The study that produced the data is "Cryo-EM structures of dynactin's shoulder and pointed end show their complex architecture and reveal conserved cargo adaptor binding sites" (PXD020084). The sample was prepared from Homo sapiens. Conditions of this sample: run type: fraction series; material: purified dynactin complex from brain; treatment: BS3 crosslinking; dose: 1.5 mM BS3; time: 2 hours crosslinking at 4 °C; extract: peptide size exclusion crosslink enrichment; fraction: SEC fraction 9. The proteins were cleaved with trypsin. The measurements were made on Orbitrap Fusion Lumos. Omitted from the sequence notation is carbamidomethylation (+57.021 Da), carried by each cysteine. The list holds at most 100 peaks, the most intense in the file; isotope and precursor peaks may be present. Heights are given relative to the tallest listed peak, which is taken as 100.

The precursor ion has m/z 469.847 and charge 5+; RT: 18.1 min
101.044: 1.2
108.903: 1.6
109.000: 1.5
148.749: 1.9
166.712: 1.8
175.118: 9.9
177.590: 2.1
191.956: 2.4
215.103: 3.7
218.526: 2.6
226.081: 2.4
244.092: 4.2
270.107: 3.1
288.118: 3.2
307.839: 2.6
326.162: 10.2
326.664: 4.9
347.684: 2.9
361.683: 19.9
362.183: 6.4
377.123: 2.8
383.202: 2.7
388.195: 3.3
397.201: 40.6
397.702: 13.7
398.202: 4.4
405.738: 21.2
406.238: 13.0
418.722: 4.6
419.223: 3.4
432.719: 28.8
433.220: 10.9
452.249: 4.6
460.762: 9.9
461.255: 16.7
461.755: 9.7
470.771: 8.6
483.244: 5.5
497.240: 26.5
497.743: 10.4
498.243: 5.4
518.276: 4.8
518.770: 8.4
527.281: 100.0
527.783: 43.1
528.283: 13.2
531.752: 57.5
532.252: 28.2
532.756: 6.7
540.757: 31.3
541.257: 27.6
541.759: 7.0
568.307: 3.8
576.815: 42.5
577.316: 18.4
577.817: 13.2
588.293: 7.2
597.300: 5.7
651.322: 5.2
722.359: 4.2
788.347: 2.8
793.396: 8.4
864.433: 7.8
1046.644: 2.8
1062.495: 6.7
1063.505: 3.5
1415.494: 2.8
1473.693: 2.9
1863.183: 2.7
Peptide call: LREHDAAAESLVDQSAALHRR (prob. 0.99)
Chemical formula: C97H161N35O33; Calculated monoisotopic mass: 2344.1996 Da; Matched intensity: 91%; Cleavages seen: 10 of 20; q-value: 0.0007; Protein's organism: Homo sapiens; Observed mass: 2344.199 Da; Residues whose order the peaks leave open: L1-D5, D13-Q14, S15-R20
Annotated peaks:
175.118,y1
215.103,int. VD
244.092,int. DQ
270.107,int. AES-18
288.118,int. AES
326.162,b5^2+
326.664,b5^2+ 13C
361.683,b6^2+
362.183,b6^2+ 13C
388.195,b7-18^2+
397.201,b7^2+
397.702,b7^2+ 13C
398.202,b7^2+ 13C2
405.738,y7^2+
406.238,y7^2+ 13C
432.719,b8^2+
433.220,b8^2+ 13C
460.762,y8-18^2+
461.255,y8-17^2+
461.755,y8-17^2+ 13C
497.240,b9^2+
497.743,b9^2+ 13C
498.243,b9^2+ 13C2
518.276,y14^3+
518.770,y9-17^2+
527.281,y9^2+
527.783,y9^2+ 13C
528.283,y9^2+ 13C2
531.752,b10-18^2+
532.252,b10-18^2+ 13C
532.756,b10-18^2+ 13C2
540.757,b10^2+
541.257,b10^2+ 13C
541.759,b10^2+ 13C2
568.307,y10-17^2+
576.815,y10^2+
577.316,y10^2+ 13C
577.817,y10^2+ 13C2
588.293,b11-18^2+
597.300,b11^2+
651.322,b5
722.359,b6
793.396,b7
864.433,b8
1062.495,b10-18
1063.505,b10-18 13C